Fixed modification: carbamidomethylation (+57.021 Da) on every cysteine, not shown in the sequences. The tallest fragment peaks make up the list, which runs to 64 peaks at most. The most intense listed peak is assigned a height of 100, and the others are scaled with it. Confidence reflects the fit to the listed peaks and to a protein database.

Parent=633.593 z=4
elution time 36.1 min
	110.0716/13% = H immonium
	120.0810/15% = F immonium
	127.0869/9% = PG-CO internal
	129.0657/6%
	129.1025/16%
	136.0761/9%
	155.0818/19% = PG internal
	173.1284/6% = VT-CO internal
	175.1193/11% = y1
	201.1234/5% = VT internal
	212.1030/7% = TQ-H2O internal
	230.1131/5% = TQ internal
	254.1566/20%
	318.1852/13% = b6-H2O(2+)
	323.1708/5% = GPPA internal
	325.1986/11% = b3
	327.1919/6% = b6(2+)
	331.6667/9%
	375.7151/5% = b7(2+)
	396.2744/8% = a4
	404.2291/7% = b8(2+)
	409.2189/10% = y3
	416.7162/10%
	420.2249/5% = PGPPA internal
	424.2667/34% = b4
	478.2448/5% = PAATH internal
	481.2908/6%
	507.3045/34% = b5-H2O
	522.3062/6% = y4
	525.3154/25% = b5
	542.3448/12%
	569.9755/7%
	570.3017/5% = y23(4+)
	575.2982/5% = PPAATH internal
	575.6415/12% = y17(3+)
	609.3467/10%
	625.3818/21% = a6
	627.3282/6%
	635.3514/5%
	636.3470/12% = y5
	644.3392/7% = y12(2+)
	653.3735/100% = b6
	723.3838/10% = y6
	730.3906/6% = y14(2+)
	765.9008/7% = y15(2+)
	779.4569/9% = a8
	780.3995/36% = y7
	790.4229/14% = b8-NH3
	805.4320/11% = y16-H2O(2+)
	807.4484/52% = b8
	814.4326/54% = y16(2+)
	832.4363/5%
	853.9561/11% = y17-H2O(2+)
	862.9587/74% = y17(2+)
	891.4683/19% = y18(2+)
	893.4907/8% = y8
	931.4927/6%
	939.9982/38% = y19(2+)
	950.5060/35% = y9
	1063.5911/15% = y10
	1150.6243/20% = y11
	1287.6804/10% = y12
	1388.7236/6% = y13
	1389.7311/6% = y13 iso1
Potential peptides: {"RPAVTQPGPPAATHSLGLGSNLSFR": "99%"}
Calculated monoisotopic mass: 2530.3405 Da; Explained intensity: 87%; Bond coverage: 22 of 24; Measured neutral mass: 2530.343 Da; Stretches of unproven order: R1-P2, S23-F24

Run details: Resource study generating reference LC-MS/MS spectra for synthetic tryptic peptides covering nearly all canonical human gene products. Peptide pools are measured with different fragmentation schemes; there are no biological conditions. Recorded for this sample: run type: standard. Ion dissociation was performed by HCD. Origin: chemical peptide synthesis.